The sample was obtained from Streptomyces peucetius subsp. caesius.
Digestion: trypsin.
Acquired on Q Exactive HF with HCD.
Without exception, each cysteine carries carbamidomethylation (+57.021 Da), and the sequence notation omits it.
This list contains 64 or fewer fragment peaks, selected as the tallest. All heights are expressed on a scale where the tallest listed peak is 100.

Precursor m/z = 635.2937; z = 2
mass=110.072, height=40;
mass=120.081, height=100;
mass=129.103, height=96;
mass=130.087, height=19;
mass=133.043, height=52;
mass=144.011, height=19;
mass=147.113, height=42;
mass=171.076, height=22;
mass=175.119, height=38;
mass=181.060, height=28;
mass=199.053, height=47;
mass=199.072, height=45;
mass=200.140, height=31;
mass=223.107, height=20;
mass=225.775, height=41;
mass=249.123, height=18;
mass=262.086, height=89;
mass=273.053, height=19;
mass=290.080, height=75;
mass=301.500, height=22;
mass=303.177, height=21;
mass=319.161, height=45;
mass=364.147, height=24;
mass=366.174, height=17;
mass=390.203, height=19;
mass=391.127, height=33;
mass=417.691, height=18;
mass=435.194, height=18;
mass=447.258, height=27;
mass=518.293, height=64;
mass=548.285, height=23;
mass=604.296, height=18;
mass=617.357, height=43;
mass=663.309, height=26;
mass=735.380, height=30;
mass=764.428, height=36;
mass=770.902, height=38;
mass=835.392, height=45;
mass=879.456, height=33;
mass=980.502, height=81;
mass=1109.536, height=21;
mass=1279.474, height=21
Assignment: CETDFVAKGDK, secure, 99%
PTMs: only the fixed ones; Precursor error: +1.7 ppm; Bonds covered: 8 of 10; Source protein: Elongation factor Ts (tsf, A0ABY6ICE8); Protein positions: 80-90; Protein's organism: Streptomyces peucetius; Residues the ladder does not order: C1-E2, G9-D10
Explained peaks:
mz,ion
147.11,y1
319.16,y3
447.26,y4
518.29,y5
617.36,y6
764.43,y7
879.46,y8
980.50,y9
290.08,b2
391.13,b3
129.10,y1-H2O
130.09,y1-NH3
133.04,a1
262.09,a2
200.14,internal AK
364.15,internal TDF
120.08,F immonium